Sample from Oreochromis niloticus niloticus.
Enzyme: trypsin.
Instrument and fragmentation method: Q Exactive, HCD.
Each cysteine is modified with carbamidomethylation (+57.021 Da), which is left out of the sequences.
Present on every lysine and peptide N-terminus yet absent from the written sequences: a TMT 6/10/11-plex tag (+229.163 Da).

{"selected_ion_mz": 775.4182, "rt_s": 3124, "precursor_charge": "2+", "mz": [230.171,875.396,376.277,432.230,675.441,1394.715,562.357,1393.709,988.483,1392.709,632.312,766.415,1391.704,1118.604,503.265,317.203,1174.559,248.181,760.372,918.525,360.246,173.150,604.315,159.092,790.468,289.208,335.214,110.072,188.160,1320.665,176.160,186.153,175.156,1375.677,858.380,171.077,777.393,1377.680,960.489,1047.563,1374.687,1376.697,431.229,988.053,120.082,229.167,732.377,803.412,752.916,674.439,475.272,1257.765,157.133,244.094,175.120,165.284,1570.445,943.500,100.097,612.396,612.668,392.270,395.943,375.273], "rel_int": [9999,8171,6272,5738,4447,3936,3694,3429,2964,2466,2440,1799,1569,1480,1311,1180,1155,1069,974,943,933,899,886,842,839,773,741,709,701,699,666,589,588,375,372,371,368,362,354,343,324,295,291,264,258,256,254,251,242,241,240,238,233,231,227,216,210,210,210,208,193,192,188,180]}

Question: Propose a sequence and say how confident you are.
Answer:
1) SDAEQDIWK (prob. 0.99)

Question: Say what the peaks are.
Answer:
  159.092 immonium W
  230.171 cleaved tag
  244.094 int(QD)
  289.208 a(1)
  317.203 b(1)
  376.277 y(1)
  432.230 b(2)
  475.272 a(3)
  503.265 b(3)
  562.357 y(2)
  604.315 a(4)
  632.312 b(4)
  675.441 y(3)
  732.377 a(5)
  760.372 b(5)
  766.415 precursor-H2O^2+
  790.468 y(4)
  875.396 b(6)
  918.525 y(5)
  960.489 a(7)
  988.483 b(7)
  1047.563 y(6)
  1118.604 y(7)
  1174.559 b(8)

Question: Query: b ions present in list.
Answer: b1, b2, b3, b4, b5, b6, b7 and b8.

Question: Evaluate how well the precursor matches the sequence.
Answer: Theoretical m/z 775.4168; mass error +1.9 ppm.

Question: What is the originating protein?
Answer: Protein transport protein Sec31A (SEC31B, I3KGK6), residues 464 to 472.